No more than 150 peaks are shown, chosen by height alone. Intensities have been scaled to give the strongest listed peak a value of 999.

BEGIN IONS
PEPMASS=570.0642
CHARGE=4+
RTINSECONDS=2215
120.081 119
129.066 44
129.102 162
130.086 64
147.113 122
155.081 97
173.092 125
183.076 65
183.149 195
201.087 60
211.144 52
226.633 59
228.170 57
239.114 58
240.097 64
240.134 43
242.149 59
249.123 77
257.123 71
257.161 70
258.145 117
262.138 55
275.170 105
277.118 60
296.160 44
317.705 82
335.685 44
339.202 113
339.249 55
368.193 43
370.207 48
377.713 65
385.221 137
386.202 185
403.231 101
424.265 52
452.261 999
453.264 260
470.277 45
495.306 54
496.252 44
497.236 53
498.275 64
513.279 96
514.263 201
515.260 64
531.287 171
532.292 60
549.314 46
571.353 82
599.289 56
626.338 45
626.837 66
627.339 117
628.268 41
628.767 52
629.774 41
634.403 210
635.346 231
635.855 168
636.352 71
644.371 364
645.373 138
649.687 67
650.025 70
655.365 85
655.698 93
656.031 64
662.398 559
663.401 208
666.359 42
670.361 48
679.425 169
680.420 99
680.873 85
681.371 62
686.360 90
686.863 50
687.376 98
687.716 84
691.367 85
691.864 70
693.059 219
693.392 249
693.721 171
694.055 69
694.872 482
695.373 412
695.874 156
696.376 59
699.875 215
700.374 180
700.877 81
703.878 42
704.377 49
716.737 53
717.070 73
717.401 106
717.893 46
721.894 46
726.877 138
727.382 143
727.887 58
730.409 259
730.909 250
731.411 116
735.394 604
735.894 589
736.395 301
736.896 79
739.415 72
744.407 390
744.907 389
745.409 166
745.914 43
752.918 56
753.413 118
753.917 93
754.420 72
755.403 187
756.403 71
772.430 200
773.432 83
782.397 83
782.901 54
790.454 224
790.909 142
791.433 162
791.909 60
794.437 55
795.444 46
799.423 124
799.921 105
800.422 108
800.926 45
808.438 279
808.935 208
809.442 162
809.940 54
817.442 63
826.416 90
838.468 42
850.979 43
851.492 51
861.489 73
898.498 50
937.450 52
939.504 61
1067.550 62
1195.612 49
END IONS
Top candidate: EALRPLQAEARQLRLQNRN(+0.98) (possible, 45%); else EALRPLQAEARQ(+0.98)LRLQNRN (unlikely, 35%); else EALRPLQAEARQLRLQ(+0.98)NRN (unlikely, 5%)
The fragments leave the site open.
Peak labels (first sequence):
m/z 635.346: y10^2
m/z 699.875: y11^2
m/z 735.394: y12^2
m/z 799.423: y13^2
m/z 655.365: y16^3
m/z 693.059: y17^3
m/z 716.737: y18^3
m/z 201.087: b2
m/z 470.277: b4
m/z 680.420: b6
m/z 513.279: y8-NH3^2
m/z 626.837: y10-NH3^2
m/z 691.367: y11-NH3^2
m/z 726.877: y12-NH3^2
m/z 790.909: y13-NH3^2
m/z 183.076: b2-H2O
m/z 296.160: b3-H2O
m/z 452.261: b4-H2O
m/z 226.633: b4-H2O^2
m/z 549.314: b5-H2O
m/z 662.398: b6-H2O
m/z 790.454: b7-H2O
m/z 791.433: b7-NH3
m/z 861.489: b8-H2O
m/z 531.287: b10-H2O^2
m/z 730.409: b13-NH3^2
m/z 808.438: b14-NH3^2
m/z 173.092: a2
m/z 339.202: internal-PLQ
m/z 453.264: b4-H2O 13C
m/z 655.698: y16^3 13C
m/z 656.031: y16^3 13C2
m/z 663.401: b6-H2O 13C
m/z 691.864: y11-NH3^2 13C
m/z 693.392: y17^3 13C
m/z 693.721: y17^3 13C2
m/z 694.055: y17^3 13C3
m/z 700.374: y11^2 13C
m/z 700.877: y11^2 13C2
m/z 717.070: y18^3 13C
m/z 717.401: y18^3 13C2
m/z 727.382: y12-NH3^2 13C
m/z 727.887: y12-NH3^2 13C2
m/z 730.909: b13-NH3^2 13C
m/z 731.411: b13-NH3^2 13C2
m/z 735.894: y12^2 13C
m/z 736.395: y12^2 13C2
m/z 736.896: y12^2 13C3
m/z 799.921: y13^2 13C
m/z 800.422: y13^2 13C2
m/z 800.926: y13^2 13C3
m/z 808.935: b14-NH3^2 13C
m/z 809.442: b14-NH3^2 13C2
m/z 809.940: b14-NH3^2 13C3

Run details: The sample was taken from Homo sapiens. How were the ions fragmented? By HCD.